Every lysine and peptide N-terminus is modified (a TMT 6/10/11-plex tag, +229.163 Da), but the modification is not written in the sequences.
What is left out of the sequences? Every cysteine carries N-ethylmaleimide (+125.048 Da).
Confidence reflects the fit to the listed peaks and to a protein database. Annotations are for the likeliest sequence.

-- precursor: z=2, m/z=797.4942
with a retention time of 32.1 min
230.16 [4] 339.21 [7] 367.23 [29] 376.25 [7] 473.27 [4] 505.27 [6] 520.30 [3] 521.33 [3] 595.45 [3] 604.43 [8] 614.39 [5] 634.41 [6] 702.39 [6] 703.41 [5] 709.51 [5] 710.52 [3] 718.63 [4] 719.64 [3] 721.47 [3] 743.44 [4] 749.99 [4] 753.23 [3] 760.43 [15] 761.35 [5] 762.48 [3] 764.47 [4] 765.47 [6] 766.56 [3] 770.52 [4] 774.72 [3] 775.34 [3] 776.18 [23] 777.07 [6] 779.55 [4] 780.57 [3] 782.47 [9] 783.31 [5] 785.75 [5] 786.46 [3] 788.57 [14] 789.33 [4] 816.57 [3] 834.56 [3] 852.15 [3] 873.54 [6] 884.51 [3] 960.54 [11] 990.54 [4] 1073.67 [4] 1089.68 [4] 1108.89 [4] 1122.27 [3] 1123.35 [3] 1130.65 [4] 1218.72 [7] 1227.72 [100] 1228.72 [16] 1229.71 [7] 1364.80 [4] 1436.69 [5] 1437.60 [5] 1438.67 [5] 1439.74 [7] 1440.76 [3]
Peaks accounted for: {"a1": 339.21, "b1": 367.23, "y1": 376.25, "y2": 505.27, "y3": 604.43, "y10^2+": 614.39, "b4": 634.41, "b5": 721.47, "y5-17": 743.44, "y5": 760.43, "y5 13C": 761.35, "prec-18^2+": 788.57, "b6": 834.56, "y7": 960.54, "b8": 990.54, "y8": 1073.67, "b9": 1089.68, "y9": 1130.65, "b10": 1218.72, "y10": 1227.72, "y10 13C": 1228.72}
Proposed sequence: HPGLSIGVVEK, 99%
Formula: C67[13C]8H126N16[15N]2O19 | Theoretical neutral mass: 1592.9656 Da | Intensity explained: 57% | Cleavages seen: 9 of 10 | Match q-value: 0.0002 | Source protein: L-2-hydroxyglutarate dehydrogenase, mitochondrial (L2hgdh, Q91YP0) | Protein's organism: Mus musculus | Residues the ladder does not order: G7-V8

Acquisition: Sampled organism(s): Mus musculus. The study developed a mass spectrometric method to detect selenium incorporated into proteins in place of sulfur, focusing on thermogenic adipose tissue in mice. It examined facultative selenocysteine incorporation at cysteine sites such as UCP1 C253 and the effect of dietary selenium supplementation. The protein sample was treated with trypsin for digestion. The measurements used LTQ Orbitrap Velos as the mass spectrometer and CID for fragmentation. Fragment masses are of low resolution, good to about 0.5 m/z.